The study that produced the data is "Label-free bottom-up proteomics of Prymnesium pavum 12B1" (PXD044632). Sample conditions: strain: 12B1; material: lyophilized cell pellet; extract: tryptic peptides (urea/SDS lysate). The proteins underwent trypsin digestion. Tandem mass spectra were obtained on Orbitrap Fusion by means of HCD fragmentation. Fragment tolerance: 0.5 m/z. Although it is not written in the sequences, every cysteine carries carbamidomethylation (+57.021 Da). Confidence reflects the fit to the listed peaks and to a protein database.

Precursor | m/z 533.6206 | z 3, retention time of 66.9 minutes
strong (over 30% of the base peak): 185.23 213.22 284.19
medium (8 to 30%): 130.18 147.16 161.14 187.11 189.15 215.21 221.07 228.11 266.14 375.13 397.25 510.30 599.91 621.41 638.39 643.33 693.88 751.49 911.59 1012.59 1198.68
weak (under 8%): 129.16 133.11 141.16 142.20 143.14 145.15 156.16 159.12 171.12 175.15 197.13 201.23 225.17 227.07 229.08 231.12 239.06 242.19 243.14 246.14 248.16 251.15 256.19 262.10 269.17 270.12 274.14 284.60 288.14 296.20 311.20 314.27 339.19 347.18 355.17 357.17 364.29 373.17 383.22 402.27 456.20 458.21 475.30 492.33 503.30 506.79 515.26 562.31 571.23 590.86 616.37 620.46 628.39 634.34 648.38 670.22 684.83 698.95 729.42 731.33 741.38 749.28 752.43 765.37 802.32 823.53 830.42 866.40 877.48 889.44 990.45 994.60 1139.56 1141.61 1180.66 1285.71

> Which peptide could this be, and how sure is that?
VLTSGETCLQLIHK - 0.99

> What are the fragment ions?
147.16 [y1], 284.19 [y2], 397.25 [y3], 510.30 [y4], 638.39 [y5], 751.49 [y6], 911.59 [y7], 1012.59 [y8], 506.79 [y8++], 1141.61 [y9], 1198.68 [y10], 599.91 [y10++], 1285.71 [y11], 643.33 [y11++], 693.88 [y12++], 213.22 [b2], 314.27 [b3], 458.21 [b5], 129.16 [y1-H2O], 130.18 [y1-NH3], 266.14 [y2-H2O], 492.33 [y4-H2O], 621.41 [y5-NH3], 994.60 [y8-H2O], 1180.66 [y10-H2O], 296.20 [b3-H2O], 383.22 [b4-H2O], 830.42 [b8-H2O], 185.23 [a2], 752.43 [y6 13C]

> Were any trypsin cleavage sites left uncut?
Zero missed sites.